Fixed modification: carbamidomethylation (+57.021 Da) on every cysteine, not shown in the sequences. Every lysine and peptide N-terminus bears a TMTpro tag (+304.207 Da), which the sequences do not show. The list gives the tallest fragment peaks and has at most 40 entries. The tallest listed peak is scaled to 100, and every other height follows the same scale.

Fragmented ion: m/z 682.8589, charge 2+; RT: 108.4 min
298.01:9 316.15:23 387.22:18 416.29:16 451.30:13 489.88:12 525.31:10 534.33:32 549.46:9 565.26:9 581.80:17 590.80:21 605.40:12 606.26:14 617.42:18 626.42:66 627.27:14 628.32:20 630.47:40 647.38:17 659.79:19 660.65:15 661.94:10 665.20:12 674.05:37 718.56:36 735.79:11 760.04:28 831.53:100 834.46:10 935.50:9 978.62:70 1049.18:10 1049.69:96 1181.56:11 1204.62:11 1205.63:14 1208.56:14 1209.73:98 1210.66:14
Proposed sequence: NWLLFACH (near certain)
Theoretical neutral mass: 1363.7032 Da; Precursor mass error: +0.1 ppm; Matched intensity: 54%; Bond coverage: 6 of 7; From protein: Mitochondrial pyruvate carrier 1 (Mpc1, P63030); Organism: Mus musculus; Precursor neutral mass: 1363.703 Da; Termini: one end was not made by the enzyme; Order not fixed by the main ion series: N1-W2
Explained peaks: 831.53 = b4, 1209.73 = b7, 1049.69 = b6, 978.62 = b5, 674.05 = prec-18^2, 718.56 = b3, 534.33 = y4, 316.15 = y2, 387.22 = y3, 647.38 = y5, 1210.66 = b7+i, 605.40 = b2

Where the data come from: The biological source of the sample is Mus musculus. Experimental condition: material: retina; mixed conditions: nine mouse strains at 4, 12 and 18 months, both sexes, plus pooled carrier channel. For digestion, trypsin was used. Acquired on Orbitrap Eclipse with CID. Fragments were measured at unit resolution, so match them within 0.5 m/z.